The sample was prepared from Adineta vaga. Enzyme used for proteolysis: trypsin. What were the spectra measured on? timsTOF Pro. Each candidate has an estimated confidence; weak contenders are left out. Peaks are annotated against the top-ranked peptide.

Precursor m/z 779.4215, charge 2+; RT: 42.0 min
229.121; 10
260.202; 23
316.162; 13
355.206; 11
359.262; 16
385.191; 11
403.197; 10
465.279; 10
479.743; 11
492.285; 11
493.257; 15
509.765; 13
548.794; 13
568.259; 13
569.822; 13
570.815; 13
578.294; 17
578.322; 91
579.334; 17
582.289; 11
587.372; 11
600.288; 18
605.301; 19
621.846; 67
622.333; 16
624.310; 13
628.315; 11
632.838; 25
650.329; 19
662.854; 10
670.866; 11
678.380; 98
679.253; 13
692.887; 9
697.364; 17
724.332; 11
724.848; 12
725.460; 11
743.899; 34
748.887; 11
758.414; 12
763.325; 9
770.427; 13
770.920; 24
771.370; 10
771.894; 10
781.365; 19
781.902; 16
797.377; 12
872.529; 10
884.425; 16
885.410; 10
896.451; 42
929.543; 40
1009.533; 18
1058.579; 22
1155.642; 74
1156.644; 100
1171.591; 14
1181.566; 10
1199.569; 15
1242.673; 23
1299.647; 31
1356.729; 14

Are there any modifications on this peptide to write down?
No, none.

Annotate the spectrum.
1156.644 is y10+ iso1 | 678.380 is y12++ | 578.322 is y10++ | 1155.642 is y10+ | 621.846 is y11++ | 929.543 is y8+ | 743.899 is y13++ | 770.920 is precursor-NH3++ | 260.202 is y2+ | 1242.673 is y11+ | 1058.579 is y9+ | 600.288 is b11++ | 697.364 is b13-H2O++ | 359.262 is y3+ | 1199.569 is b11+ | 770.427 is precursor-H2O++ | 725.460 is y6-H2O+ | 385.191 is b4-H2O+ | 587.372 is y5+ | 465.279 is y8++ | 872.529 is y7+ | 1181.566 is b11-H2O+ | 403.197 is b4+

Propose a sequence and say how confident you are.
{"AMLSPEGERVEVLK": "99%"}

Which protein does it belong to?
AAA+ ATPase domain-containing protein (EDS130_LOCUS22716, A0A814KBN1, Adineta ricciae), residues 1257 to 1270; the same sequence is also encoded elsewhere (other genes: 8).

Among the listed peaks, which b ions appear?
b4 and b11.

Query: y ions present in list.
y2, y3, y5, y7, y8, y9, y10, y11, y12 and y13.